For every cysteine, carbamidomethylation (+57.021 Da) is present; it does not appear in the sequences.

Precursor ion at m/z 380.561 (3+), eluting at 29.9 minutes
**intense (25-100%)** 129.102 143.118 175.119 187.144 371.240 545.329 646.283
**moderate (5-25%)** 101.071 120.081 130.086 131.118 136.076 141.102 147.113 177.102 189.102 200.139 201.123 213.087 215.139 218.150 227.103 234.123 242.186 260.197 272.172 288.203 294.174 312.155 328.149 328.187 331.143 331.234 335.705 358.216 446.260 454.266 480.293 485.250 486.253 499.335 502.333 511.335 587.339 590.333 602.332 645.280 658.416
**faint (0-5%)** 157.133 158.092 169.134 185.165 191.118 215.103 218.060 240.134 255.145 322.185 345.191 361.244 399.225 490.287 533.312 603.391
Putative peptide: KLPDVPETLK, probable
PTMs: none; Chemical formula: C52H90N12O16; Matched intensity: 15%; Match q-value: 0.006; Species: Equus caballus; Neutral mass: 1138.661 Da
Fragment matches: y(1) = 147.11; y(2) = 260.20; y(3) = 361.24; y(4) = 490.29; y(5) = 587.34; y(5)^2 = 294.17; b(2) = 242.19; b(4) = 454.27; y(1)-H2O = 129.10; y(1)-NH3 = 130.09

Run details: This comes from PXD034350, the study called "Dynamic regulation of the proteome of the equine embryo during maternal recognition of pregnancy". Species sampled: Equus caballus. Recorded for this sample: material: embryo (conceptus). Cleavage enzyme: trypsin. Spectra from Q Exactive HF, fragmentation method HCD.